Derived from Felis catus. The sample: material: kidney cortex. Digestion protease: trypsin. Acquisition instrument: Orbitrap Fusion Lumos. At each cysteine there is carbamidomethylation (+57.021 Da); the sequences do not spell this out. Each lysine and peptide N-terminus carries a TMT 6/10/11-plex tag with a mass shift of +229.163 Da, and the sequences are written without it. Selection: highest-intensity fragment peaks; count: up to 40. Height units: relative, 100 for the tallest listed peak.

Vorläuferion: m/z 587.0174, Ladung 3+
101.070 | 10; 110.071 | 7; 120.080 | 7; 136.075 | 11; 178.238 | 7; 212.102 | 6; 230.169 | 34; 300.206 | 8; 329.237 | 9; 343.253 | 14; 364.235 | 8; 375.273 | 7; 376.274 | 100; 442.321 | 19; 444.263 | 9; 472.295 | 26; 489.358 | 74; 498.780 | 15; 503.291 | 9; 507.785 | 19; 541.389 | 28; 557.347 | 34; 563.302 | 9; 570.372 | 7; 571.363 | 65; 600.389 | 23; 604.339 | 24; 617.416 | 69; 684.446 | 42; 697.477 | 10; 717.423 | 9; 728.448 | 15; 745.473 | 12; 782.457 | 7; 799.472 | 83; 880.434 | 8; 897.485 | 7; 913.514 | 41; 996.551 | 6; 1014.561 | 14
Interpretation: IEVLDNTQQLK (firm)
Elemental formula: C72[13C]8H137N17[15N]2O24
Calculated mass: 1758.0293 Da
Bonds covered: 10 of 10
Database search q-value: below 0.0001
Taxon: Felis catus
Observed mass: 1758.030 Da
Order not fixed by the main ion series: none
Fragment annotation:
immonium Q	101.070
intact tag	230.169
b1	343.253
y1	376.274
b2	472.295
y2	489.358
b3	571.363
y3-NH3	600.389
y3	617.416
b4	684.446
y4-NH3	728.448
y4	745.473
b5	799.472
b6	913.514
b7-H2O	996.551
b7	1014.561